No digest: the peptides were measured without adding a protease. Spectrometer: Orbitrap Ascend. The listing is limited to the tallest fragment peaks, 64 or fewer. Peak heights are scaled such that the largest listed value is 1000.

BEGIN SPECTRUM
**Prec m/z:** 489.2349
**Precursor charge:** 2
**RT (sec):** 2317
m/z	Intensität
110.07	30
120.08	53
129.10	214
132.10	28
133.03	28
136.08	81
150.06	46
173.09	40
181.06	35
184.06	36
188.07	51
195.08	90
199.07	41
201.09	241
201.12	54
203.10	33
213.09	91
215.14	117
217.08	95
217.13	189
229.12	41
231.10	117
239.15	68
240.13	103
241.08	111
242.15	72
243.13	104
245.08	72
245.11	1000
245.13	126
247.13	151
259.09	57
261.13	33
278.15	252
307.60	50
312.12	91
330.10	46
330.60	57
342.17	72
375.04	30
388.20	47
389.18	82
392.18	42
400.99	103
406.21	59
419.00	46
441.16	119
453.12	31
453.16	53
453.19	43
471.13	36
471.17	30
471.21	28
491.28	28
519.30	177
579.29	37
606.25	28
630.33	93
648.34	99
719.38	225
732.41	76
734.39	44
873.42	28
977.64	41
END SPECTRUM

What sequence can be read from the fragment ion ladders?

The precursor at m/z 489.2349, charge 2+, has a neutral mass of 976.455 Da.

y ladder, starting at 19.018 for water plus a proton, read from the C-terminus:
y1 150.06: +131.04 = M
y2 278.15: +128.09 = K
y3 406.21: +128.06 = Q
y4 519.30: +113.09 = L/I
y5 648.34: +129.04 = E
y6 719.38: +71.04 = A
From the final y ion to the full peptide (MH+): 258.08 = maybe E + E

Putting the steps together: (258.08 Da)AELQKM. This is not a full sequence. Leu and Ile weigh the same, so both are written L.

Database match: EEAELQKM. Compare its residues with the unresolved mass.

258.08 Da is EE, whose residues add up to 258.085.
The peptide's calculated mass is 976.454 Da.

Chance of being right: 99%
Assignments: y1+ at 150.06; a2+ at 231.10; b2-H2O+ at 241.08; b2+ at 259.09; y2-NH3+ at 261.13; y2+ at 278.15; b3-H2O+ at 312.12; y3-H2O+ at 388.20; y3-NH3+ at 389.18; y3+ at 406.21; b4-H2O+ at 441.16; y4+ at 519.30; y5-H2O+ at 630.33; y5+ at 648.34; y6+ at 719.38